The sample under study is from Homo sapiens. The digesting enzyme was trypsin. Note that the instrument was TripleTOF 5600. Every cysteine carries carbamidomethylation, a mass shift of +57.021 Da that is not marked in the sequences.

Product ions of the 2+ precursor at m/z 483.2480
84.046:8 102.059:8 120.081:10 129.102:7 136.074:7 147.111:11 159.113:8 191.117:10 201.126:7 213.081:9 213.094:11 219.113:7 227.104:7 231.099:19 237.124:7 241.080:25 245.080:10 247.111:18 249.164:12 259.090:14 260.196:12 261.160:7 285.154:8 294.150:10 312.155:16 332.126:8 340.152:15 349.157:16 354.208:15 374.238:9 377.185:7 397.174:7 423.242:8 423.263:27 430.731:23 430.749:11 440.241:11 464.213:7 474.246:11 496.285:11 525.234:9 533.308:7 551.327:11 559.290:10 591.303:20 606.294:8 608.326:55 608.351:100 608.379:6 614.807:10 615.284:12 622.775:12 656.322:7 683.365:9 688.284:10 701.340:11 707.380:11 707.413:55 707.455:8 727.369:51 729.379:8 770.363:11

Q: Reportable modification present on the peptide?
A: No, none.

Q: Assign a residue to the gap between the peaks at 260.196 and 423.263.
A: The difference is 163.067, which corresponds to tyrosine (Y), residue mass 163.063.

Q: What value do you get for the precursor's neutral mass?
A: The value is 964.481 Da, the product of (m/z − 1.00728) and 2.

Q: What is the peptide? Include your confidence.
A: EEVGQYLK (prob. 99%)

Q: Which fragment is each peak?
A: y5 at 608.35 | y6 at 707.41 | y3 at 423.26 | b2-H2O at 241.08 | y5-NH3 at 591.30 | a2 at 231.10 | b3-H2O at 340.15 | y6++ at 354.21 | b2 at 259.09 | y2 at 260.20 | y1 at 147.11 | parent-H2O++ at 474.25 | y4 at 551.33 | b6-H2O at 688.28 | b5-H2O at 525.23 | imm(E-H2O) at 84.05 | int VGQ at 285.15 | y4-H2O at 533.31 | imm(Y) at 136.07 | b4-H2O at 397.17 | y1-H2O at 129.10

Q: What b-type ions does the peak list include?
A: b2.

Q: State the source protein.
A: Putative peptidyl-tRNA hydrolase PTRHD1 (PTRHD1, Q6GMV3), residues 127 to 134.

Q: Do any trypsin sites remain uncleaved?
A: No missed cleavages.